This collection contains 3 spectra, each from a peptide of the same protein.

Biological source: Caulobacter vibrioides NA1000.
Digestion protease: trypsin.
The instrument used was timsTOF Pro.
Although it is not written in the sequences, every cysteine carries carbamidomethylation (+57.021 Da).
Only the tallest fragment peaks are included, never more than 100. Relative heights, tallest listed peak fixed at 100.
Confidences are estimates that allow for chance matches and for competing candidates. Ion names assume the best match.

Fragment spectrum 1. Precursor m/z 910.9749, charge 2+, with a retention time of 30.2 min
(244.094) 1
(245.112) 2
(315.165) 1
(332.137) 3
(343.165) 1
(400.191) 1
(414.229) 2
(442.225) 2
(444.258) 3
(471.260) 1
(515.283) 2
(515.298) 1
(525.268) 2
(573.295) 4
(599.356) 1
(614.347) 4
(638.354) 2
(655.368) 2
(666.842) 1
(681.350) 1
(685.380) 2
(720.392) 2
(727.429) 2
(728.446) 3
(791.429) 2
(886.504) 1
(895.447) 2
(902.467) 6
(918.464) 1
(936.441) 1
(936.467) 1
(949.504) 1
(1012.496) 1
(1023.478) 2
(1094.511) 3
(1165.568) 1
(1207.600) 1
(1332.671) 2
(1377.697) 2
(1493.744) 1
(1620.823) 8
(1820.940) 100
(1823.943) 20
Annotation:
y4	444.258
y5	573.295
y8	936.441
y9	1023.478
y10	1094.511
y11	1207.600
y15	1620.823
b5	515.283
b6	614.347
b7	727.429
b13	1377.697
precursor-17^2	902.467
precursor	1820.940
ID: TVKGEVIASTFDEPATR, confident, 99%

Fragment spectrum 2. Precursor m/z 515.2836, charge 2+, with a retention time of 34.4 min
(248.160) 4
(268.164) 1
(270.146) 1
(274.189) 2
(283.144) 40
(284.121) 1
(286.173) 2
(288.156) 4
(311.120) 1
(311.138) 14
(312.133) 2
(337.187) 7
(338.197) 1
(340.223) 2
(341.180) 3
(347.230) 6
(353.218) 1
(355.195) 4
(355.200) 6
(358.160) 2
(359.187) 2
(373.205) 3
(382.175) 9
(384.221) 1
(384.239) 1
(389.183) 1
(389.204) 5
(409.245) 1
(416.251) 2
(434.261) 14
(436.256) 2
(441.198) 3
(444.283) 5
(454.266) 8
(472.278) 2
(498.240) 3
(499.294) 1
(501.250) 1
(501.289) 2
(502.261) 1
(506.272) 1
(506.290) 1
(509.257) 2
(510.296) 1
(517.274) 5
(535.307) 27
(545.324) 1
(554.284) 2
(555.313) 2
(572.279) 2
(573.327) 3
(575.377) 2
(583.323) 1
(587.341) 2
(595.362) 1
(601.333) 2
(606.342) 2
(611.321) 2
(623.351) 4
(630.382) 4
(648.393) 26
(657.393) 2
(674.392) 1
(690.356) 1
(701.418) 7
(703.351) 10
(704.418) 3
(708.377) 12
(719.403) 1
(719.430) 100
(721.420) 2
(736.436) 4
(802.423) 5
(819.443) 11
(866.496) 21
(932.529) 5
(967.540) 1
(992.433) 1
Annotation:
y2	248.160
y3	347.230
y4	434.261
y5	535.307
y6	648.393
y7	719.430
y8	866.496
b2	311.138
b3	382.175
y4-18	416.251
y6-18	630.382
y7-18	701.418
a2	283.144
internal ALT-18	268.164
internal TSV-18	270.146
internal ALT	286.173
internal TSV	288.156
internal ALTS	373.205
internal TSVT	389.204
ID: YFALTSVTK, confident, 99%

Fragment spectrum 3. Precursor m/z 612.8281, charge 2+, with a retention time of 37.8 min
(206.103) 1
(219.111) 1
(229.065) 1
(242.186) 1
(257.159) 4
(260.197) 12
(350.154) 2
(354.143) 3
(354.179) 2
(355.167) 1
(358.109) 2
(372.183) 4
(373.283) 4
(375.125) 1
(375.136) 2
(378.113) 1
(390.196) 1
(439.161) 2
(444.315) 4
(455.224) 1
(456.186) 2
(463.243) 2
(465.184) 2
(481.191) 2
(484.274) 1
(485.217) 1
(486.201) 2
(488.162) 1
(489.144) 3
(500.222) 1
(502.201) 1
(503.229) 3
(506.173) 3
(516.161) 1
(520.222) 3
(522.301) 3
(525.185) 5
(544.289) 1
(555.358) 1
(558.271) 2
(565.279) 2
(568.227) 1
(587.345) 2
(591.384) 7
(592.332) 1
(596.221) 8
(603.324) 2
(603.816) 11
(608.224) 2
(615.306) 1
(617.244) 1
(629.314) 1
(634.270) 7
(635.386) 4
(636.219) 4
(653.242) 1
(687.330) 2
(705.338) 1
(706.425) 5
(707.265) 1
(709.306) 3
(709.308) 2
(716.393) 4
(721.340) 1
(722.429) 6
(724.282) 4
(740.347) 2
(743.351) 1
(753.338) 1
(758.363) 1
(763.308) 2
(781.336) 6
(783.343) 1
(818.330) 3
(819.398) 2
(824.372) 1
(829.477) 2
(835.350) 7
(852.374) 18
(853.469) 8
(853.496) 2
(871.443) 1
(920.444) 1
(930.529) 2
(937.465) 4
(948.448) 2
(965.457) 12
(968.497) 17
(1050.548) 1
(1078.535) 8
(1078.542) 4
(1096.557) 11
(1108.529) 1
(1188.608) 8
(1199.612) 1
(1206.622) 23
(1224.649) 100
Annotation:
y2	260.197
y3	373.283
y4	444.315
y5	591.384
y6	722.429
y7	853.469
y8	968.497
y9	1096.557
b2	257.159
b3	372.183
b4	503.229
b5	634.270
b6	781.336
b7	852.374
b8	965.457
b9	1078.542
y2-18	242.186
b3-18	354.179
b3-17	355.167
b4-18	485.217
b4-17	486.201
b5-17	617.244
b7-17	835.350
b8-17	948.448
a6	753.338
a8	937.465
a9	1050.548
precursor-18^2	603.816
precursor	1224.649
internal MFA	350.154
internal DMM	378.113
internal MMFA	481.191
internal QDMM	506.173
internal DMMF	525.185
ID: KQDMMFAILK, confident, 99%

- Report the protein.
  Transcription termination factor Rho (rho, A0A0H3CG88).

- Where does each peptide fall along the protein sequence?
  KQDMMFAILK (90-99), YFALTSVTK (169-177), TVKGEVIASTFDEPATR (281-297).

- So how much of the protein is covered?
  Sequence coverage is 8% (36 of 477 residues).